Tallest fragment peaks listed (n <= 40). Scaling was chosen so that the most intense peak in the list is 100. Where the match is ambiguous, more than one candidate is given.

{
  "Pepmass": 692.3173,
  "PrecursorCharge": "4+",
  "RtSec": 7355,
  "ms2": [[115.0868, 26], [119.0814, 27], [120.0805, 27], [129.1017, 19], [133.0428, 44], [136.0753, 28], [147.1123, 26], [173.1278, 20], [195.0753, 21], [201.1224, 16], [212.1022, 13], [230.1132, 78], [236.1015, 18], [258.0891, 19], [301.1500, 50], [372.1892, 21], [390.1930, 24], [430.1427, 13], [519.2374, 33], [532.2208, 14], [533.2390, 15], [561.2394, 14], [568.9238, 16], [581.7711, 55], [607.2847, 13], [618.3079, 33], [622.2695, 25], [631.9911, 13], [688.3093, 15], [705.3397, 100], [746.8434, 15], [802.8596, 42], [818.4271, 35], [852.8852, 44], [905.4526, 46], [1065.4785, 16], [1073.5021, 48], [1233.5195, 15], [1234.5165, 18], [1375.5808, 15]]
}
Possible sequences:
* TQAAC(+57.02)PNIRNSFEDPC(+57.02)SLSVENEK - almost certain
Mods: carbamidomethylation on C5 and carbamidomethylation on C16
Theoretical neutral mass: 2765.2385 Da
Error: +0.6 ppm
Order not shown by the fragments: T1-Q2, P6-S11, F12-D14, N22-E23
Ions assigned:
- y1, 147.1123
- y3, 390.1930
- y4, 519.2374
- y5, 618.3079
- y6, 705.3397
- y7, 818.4271
- y8, 905.4526
- y9, 1065.4785
- y9^2, 533.2390
- y10^2, 581.7711
- b2, 230.1132
- b3, 301.1500
- b4, 372.1892
- b5, 532.2208
- b11^2, 607.2847
- b14^2, 802.8596
- y1-H2O, 129.1017
- y6-NH3, 688.3093
- b2-H2O, 212.1022
- int(SL-CO), 173.1278
- int(SL), 201.1224
- int(C(+57.02)P), 258.0891
- imm(F), 120.0805
- imm(C(cam)), 133.0428

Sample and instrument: The sample under study is from Homo sapiens. Sample conditions: material: colorectal tissue, microdissected cells (FFPE); clinical group: normal mucosa. Proteins were proteolysed with trypsin. Ion dissociation was performed by HCD.